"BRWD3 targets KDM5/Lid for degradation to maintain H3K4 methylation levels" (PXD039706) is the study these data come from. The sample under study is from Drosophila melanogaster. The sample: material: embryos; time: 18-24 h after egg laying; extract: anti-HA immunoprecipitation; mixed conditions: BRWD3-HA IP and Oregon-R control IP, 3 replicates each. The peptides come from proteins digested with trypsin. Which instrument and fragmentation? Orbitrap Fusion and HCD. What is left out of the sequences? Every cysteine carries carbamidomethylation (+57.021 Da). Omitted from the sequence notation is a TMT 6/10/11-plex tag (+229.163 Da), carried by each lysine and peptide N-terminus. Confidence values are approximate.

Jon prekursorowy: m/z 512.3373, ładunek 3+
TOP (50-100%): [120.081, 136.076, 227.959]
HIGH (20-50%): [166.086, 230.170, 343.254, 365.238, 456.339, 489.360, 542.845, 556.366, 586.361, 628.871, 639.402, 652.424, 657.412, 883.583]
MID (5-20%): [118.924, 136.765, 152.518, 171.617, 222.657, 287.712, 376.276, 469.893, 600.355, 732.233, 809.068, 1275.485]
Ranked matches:
1) NIVTLLYIK, probability 95%
Chemical formula: C68[13C]8H129N13[15N]2O17 | Backbone bonds with an ion: 5 of 8 | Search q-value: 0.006 | Source protein: Unextended protein (uex, A0A0B7P9G0) | Organism: Drosophila melanogaster | Measured neutral mass: 1533.990 Da
Peak identities:
immonium Y: 136.08
intact tag: 230.17
y1: 376.28
y2: 489.36
b3: 556.37
b4-18: 639.40
y3: 652.42
b4: 657.41
b6: 883.58